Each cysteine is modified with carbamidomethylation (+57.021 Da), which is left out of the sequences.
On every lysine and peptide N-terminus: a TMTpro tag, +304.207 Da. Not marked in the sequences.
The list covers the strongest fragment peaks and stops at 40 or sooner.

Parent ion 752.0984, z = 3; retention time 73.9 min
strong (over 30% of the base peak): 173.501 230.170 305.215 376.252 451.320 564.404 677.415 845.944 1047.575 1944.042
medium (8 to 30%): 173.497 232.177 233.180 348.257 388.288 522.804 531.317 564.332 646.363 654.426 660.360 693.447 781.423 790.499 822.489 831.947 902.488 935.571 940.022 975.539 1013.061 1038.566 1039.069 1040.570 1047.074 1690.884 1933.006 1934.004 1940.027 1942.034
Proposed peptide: ASTLLRDEELEEIK
Certainty: 0.99
Modifications: only the fixed ones
Chemical formula: C86[13C]14H170N20[15N]4O33
Matched intensity: 51%
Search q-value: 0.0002
Measured neutral mass: 2253.273 Da
Fragment ions: 305.22 [intact tag], 348.26 [a1], 376.25 [b1], 451.32 [y1], 522.80 [b7-17^2], 531.32 [b7^2], 564.33 [b3], 564.40 [y2], 660.36 [b9^2], 677.42 [b4], 693.45 [y3], 781.42 [b11^2], 790.50 [b5], 822.49 [y4], 845.94 [b12^2], 902.49 [b13^2], 935.57 [y5], 940.02 [y13^2], 1690.88 [b12]

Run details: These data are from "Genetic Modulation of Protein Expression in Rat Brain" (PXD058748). The material is from Rattus norvegicus. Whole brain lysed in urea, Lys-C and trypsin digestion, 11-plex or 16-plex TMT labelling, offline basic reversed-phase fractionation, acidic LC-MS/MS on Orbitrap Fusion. Recorded for this sample: material: whole brain. Proteolytic enzyme: trypsin. Instrument = Orbitrap Fusion; fragmentation = HCD.